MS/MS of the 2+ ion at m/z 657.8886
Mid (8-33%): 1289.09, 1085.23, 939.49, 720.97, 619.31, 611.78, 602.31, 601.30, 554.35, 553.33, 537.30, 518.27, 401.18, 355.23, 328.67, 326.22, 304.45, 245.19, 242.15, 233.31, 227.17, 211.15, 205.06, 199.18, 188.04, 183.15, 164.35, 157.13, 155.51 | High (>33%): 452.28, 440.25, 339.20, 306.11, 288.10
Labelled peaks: 245.19 y2, 205.06 b2, 306.11 b3, 518.27 b5, 619.31 b6, 227.17 y2-H2O, 288.10 b3-H2O, 401.18 b4-H2O, 601.30 b6-H2O, 939.49 b9-H2O, 339.20 internal-PLQ, 355.23 internal-LQL, 440.25 internal-TPLQ, 452.28 internal-PLQL
Candidate peptides:
1. GM[Oxidation]TLVTPLQLLL - 90%
Theoretical neutral mass: 1313.7629 Da; Precursor error: -0.2 ppm; Explained intensity: 56%; Neutral mass: 1313.763 Da; Specificity: one end was not made by the enzyme; Stretches of unproven order: G1-M2, L4-V5, P7-L10

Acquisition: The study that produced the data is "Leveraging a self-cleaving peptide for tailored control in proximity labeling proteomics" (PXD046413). Organism: Homo sapiens. Conditions of this sample: material: cells; extract: streptavidin pull-down of biotinylated proteins. enzyme=trypsin. Instrument used: Q Exactive HF. Peaks come from MaxQuant's processed lists, in which most multiply charged fragments are given as 1+.